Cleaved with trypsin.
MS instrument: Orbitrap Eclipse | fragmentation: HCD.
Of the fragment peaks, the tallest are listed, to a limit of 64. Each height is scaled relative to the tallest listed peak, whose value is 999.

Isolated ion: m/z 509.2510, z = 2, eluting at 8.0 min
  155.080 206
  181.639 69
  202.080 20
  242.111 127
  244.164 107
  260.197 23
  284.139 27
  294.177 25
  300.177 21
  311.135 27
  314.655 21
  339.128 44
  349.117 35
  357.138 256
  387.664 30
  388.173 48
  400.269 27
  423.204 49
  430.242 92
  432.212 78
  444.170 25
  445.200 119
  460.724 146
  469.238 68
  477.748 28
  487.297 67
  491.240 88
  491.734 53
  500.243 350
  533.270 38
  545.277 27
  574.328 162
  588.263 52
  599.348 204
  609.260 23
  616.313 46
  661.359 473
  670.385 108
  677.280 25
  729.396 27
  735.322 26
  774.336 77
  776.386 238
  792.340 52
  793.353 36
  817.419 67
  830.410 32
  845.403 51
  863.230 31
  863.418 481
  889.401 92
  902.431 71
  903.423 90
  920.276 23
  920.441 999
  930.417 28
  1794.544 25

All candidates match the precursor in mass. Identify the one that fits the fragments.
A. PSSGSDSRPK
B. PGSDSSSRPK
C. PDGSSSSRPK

Best fit: B

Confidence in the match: 0.99
Annotated peaks: {"b2": 155.08, "b3": 242.11, "y2": 244.16, "b4-H2O": 339.13, "b4": 357.14, "b8 2+": 387.66, "y3": 400.27, "y8-H2O 2+": 423.20, "y8 2+": 432.21, "b5": 444.17, "y9 2+": 460.72, "y4": 487.30, "precursor-H2O 2+": 500.24, "y5": 574.33, "y6": 661.36, "b8": 774.34, "y7": 776.39, "y8-H2O": 845.40, "y8": 863.42, "y9-H2O": 902.43, "y9-NH3": 903.42, "y9": 920.44}